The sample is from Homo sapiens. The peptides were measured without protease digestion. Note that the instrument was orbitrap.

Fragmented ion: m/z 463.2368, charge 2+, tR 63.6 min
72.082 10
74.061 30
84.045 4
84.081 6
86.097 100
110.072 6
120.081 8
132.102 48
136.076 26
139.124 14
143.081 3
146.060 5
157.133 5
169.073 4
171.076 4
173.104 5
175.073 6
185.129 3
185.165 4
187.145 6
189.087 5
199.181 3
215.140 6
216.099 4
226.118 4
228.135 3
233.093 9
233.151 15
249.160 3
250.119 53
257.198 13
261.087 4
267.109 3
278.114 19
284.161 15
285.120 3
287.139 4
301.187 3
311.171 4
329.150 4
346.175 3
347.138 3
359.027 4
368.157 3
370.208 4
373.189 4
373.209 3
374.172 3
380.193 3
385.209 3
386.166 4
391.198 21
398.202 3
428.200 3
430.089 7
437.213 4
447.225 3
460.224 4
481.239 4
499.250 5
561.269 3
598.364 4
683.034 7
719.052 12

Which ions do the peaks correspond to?
imm. L/I = 86.097 | a2 = 250.119 | y1 = 132.102 | imm. T = 74.061 | imm. Y = 136.076 | b3 = 391.198 | b2 = 278.114 | y2 = 233.151 | y2-H2O = 215.140 | internal TS = 189.087 | b3-H2O = 373.189 | internal TS-H2O = 171.076 | b2-NH3 = 261.087 | internal GGT = 216.099 | b3-NH3 = 374.172 | internal LGG = 228.135

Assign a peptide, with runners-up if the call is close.
NYLGGTSTI - 95%